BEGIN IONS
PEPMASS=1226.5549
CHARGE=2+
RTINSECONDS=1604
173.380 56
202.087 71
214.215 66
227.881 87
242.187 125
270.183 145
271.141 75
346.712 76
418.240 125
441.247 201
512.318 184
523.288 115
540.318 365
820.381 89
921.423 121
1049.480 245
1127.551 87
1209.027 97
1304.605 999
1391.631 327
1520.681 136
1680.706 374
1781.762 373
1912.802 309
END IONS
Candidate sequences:
  [Carbamidomethyl]-LVNGVMTC[Carbamidomethyl]ESPGTGATNC[Carbamidomethyl]GAGVSR (70%)
Assignments: 418.24 y_4 | 820.38 y_8 | 921.42 y_9 | 1049.48 y_11 | 1304.61 y_14 | 1391.63 y_15 | 1520.68 y_16 | 1680.71 y_17 | 1781.76 y_18 | 1912.80 y_19 | 270.18 b_2 | 441.25 b_4 | 540.32 b_5 | 523.29 b_5-NH3 | 242.19 a_2 | 512.32 a_5 | 271.14 int. VNG

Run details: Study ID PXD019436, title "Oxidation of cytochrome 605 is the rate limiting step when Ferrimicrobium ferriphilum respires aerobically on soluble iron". The origin of the sample is Ferrimicrobium acidiphilum DSM 19497. The sample: strain: DSM 19497; material: cells. Proteins were proteolysed with trypsin. Spectra were acquired by HCD fragmentation; the instrument was Orbitrap Fusion.